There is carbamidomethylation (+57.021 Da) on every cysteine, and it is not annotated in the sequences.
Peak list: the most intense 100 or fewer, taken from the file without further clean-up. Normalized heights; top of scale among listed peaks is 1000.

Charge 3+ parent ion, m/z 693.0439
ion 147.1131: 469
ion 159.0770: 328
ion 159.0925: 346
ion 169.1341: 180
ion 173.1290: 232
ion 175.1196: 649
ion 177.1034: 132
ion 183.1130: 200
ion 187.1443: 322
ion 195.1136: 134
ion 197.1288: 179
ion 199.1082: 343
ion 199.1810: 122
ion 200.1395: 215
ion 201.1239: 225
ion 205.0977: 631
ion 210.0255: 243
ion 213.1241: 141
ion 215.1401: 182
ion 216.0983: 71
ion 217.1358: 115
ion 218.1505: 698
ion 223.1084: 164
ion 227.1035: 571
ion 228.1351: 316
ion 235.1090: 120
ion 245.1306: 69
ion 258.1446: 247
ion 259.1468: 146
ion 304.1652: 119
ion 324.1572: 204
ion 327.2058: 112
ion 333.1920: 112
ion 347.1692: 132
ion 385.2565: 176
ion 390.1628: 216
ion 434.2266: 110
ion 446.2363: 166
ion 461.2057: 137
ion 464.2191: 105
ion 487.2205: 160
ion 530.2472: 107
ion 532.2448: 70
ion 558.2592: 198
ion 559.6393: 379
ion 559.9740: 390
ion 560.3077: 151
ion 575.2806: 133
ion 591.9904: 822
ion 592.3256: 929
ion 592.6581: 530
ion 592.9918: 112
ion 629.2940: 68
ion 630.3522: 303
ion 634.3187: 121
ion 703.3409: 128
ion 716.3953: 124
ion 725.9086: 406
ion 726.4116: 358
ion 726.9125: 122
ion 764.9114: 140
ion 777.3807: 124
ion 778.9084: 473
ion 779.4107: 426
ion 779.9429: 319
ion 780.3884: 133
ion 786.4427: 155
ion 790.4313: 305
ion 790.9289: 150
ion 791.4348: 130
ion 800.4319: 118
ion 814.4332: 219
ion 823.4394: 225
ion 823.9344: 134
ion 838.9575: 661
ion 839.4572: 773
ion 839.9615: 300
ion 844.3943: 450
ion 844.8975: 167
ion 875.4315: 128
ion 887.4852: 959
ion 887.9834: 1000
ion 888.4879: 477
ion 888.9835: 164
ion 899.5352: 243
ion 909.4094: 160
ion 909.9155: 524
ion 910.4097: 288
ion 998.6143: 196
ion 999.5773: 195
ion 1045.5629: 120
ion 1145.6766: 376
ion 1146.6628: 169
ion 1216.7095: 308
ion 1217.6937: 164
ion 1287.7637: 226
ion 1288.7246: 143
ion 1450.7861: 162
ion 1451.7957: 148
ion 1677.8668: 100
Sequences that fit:
1. FGVPPEYAAFVLRPVSEAK [firm, 99%]
Modifications: none
Precursor error: +2.6 ppm
Share of listed intensity explained: 53%
Backbone bonds with an ion: 15 of 18
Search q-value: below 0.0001
Species: Toxoplasma gondii
Measured neutral mass: 2076.110 Da
Interpreted peaks:
887.9834	y16^2 isotope
887.4852	y16^2
592.3256	y16^3 isotope
591.9904	y16^3
839.4572	y15^2 isotope
218.1505	y2
838.9575	y15^2
205.0977	b2
592.6581	y16^3 2nd isotope
888.4879	y16^2 2nd isotope
147.1131	y1
725.9086	y13^2
1145.6766	y10
726.4116	y13^2 isotope
1216.7095	y11
790.4313	y14^2
630.3522	y6
839.9615	y15^2 2nd isotope
258.1446	y5-H2O^2
899.5352	y8
1287.7637	y12
201.1239	y2-NH3
200.1395	y2-H2O
324.1572	PPE internal
558.2592	PPEYA internal
998.6143	y9
888.9835	y16^2 3rd isotope
1450.7861	y13
487.2205	PPEY internal
786.4427	y7
790.9289	y14^2 isotope
1451.7957	y13 isotope
461.2057	PEYA internal
177.1034	a2
791.4348	y14^2 2nd isotope
726.9125	y13^2 2nd isotope
304.1652	b3
592.9918	y16^3 3rd isotope
434.2266	y4
532.2448	PEYAA internal
629.2940	PPEYAA internal

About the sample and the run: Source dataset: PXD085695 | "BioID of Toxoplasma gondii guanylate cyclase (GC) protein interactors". The sample is from Toxoplasma gondii RH. The study looks for proteins that interact with the Toxoplasma gondii guanylate cyclase (GC) complex using BioID proximity labeling. Tachyzoites expressing endogenously tagged GC-BirA-3HA and parental untagged tachyzoites were labeled with biotin, and biotinylated proteins were captured on streptavidin beads and identified by LC-MS/MS, with two biological replicates per line. Recorded for this sample: strain: RH; material: tachyzoites (purified from human foreskin fibroblasts); treatment: biotin 160 µM; time: 18 h; medium: D10 medium on human foreskin fibroblasts; extract: streptavidin pull-down of biotinylated proteins, on-bead trypsin digest. Proteins were cut into peptides with trypsin. The mass spectrometer was Q Exactive.